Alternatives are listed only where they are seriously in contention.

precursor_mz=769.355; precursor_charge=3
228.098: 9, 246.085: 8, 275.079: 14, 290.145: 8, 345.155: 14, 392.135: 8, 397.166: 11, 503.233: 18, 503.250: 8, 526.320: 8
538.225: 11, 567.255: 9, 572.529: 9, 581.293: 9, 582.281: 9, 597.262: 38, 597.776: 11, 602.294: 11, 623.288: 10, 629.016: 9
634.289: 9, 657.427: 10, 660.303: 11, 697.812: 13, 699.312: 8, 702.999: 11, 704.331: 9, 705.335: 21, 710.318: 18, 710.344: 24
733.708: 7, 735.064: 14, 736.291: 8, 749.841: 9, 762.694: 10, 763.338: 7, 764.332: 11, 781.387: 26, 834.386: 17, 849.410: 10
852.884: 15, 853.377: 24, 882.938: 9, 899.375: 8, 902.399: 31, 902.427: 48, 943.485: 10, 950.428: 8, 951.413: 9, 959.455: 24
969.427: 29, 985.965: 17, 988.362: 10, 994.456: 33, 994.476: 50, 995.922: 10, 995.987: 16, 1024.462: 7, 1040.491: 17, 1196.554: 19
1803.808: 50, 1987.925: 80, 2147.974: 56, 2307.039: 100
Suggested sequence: [Carbamidomethyl]-TC[Carbamidomethyl]AIVC[Carbamidomethyl]HPNGVAGMALSYDGR
How sure: likely, 70%
Interpreted peaks:
1987.925 → y19
2147.974 → y20
994.476 → y19²⁺
1803.808 → y17
902.427 → y17²⁺
597.262 → y5
969.427 → y9
781.387 → y7
710.344 → y6
1196.554 → y12
503.233 → b4
1040.491 → y10
985.965 → y19-NH3²⁺
852.884 → y16²⁺
697.812 → b13²⁺
660.303 → b12-H2O²⁺
397.166 → int. VC[Carbamidomethyl]H
602.294 → b5
704.331 → y14²⁺
899.375 → b7
950.428 → y18-NH3²⁺
763.338 → b14²⁺

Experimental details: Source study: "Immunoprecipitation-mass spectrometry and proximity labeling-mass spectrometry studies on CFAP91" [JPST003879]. This one is from Mus musculus. Conditions of this sample: method: nanoLC-MS/MS, timsTOF Pro. Proteins were cut into peptides with trypsin.